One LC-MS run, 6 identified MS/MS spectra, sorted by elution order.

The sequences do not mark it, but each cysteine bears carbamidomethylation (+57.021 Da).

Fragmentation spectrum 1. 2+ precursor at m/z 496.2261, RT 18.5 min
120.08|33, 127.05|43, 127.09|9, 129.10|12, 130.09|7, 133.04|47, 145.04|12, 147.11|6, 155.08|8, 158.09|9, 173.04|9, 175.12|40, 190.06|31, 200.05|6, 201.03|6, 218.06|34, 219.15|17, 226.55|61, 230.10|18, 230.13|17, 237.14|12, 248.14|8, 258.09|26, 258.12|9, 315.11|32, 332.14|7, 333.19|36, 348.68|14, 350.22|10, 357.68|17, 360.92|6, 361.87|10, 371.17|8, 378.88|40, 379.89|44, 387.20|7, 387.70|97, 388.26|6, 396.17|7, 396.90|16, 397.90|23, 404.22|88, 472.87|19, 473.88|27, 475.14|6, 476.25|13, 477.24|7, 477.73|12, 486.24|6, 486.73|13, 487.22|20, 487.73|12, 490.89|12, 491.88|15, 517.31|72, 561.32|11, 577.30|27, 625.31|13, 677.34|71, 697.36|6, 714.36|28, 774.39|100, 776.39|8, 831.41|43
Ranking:
1. CGPCIAGTR (99%)
Annotated peaks:
- 127.09: int. GP-28
- 133.04: a1
- 155.08: int. GP
- 158.09: y1-17
- 175.12: y1
- 190.06: a2
- 200.05: b2-18
- 218.06: b2
- 230.10: int. PC-28
- 258.09: int. PC
- 315.11: b3
- 333.19: y3
- 371.17: int. PCI
- 387.20: y4-17
- 387.70: y7(2+)
- 404.22: y4
- 475.14: b4
- 487.22: parent-18(2+)
- 517.31: y5
- 677.34: y6
- 774.39: y7
- 831.41: y8

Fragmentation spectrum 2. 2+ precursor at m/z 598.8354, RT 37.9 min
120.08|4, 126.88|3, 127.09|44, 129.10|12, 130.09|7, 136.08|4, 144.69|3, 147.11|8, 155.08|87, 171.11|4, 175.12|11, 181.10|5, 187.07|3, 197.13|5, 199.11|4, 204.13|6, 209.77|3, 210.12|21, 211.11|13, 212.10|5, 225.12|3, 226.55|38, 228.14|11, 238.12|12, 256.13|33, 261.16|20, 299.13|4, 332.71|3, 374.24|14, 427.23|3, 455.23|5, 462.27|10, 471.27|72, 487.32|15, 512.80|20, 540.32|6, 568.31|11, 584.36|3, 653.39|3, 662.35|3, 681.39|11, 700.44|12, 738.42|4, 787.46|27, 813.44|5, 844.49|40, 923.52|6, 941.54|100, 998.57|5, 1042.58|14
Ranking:
1. GPTPGSGGVLLGGK (99%)
Annotated peaks:
- 127.09: a2
- 129.10: y1-18
- 130.09: y1-17
- 147.11: y1
- 155.08: b2
- 171.11: int. LG
- 181.10: int. PT-18
- 199.11: int. PT
- 204.13: y2
- 228.14: a3
- 238.12: b3-18
- 256.13: b3
- 261.16: y3
- 299.13: int. PGSG
- 374.24: y4
- 455.23: int. PGSGGV
- 462.27: y11-18(2+)
- 471.27: y11(2+)
- 487.32: y5
- 512.80: y12-18(2+)
- 700.44: y8
- 787.46: y9
- 844.49: y10
- 923.52: y11-18
- 941.54: y11
- 1042.58: y12

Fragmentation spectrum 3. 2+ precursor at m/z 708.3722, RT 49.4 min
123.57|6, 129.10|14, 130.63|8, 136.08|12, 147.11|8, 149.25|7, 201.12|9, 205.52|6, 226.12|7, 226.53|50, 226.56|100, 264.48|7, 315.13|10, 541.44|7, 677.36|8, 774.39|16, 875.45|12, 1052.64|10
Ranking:
1. EGQILTPDLGGTSK (90%)
Annotated peaks:
- 129.10: y1-18
- 147.11: y1
- 315.13: b3
- 677.36: y7
- 774.39: y8
- 875.45: y9

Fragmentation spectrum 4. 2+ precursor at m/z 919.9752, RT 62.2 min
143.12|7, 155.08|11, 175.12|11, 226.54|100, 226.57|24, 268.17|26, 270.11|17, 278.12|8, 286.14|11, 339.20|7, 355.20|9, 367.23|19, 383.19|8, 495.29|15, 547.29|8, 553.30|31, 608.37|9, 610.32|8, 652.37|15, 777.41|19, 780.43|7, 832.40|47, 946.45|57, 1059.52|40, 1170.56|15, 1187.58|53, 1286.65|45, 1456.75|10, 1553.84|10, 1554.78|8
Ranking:
1. AVDPGLVQINPCTEAVR (99%)
Annotated peaks:
- 143.12: a2
- 155.08: int. PG
- 175.12: y1
- 268.17: int. PGL
- 270.11: int. DPG
- 286.14: b3
- 367.23: int. PGLV
- 383.19: b4
- 495.29: int. PGLVQ
- 553.30: b6
- 608.37: int. PGLVQI
- 652.37: b7
- 777.41: y14(2+)
- 780.43: b8
- 832.40: y7
- 946.45: y8
- 1059.52: y9
- 1170.56: y10-17
- 1187.58: y10
- 1286.65: y11
- 1456.75: y13
- 1553.84: y14

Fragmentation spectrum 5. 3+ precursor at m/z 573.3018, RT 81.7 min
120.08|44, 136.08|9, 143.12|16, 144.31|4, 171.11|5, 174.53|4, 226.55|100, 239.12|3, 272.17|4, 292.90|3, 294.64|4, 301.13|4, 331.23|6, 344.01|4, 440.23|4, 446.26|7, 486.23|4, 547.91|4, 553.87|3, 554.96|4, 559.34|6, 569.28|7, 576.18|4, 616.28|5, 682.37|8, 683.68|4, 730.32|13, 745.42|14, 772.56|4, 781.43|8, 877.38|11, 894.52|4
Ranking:
1. AVFDLDYLVIEGHAR (90%)
Annotated peaks:
- 120.08: imm. F
- 136.08: imm. Y
- 143.12: a2
- 171.11: b2
- 569.28: y5
- 682.37: y6
- 781.43: y7
- 894.52: y8
Further peaks fit a co-eluting peptide: YHSDINFVWIDAIK (3+, m/z 574.29): b2 301.13, y3 331.23, y5 559.34, b5 616.28, b6 730.32, y6 745.42

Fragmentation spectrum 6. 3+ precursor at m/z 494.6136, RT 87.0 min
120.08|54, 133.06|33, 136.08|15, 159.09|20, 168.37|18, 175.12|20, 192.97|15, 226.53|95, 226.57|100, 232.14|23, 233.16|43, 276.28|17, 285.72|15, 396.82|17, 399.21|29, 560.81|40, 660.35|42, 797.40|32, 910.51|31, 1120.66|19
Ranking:
1. IFTPILHWIEGR (90%)
Annotated peaks:
- 120.08: imm. F
- 159.09: imm. W
- 175.12: y1
- 232.14: y2
- 233.16: a2
- 399.21: y6(2+)
- 560.81: y9(2+)
- 660.35: y5
- 797.40: y6

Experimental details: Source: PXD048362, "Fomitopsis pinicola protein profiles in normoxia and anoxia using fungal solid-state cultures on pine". Species: Fomitopsis pinicola. Proteins were digested with trypsin. The instrument used was Orbitrap Exploris 480.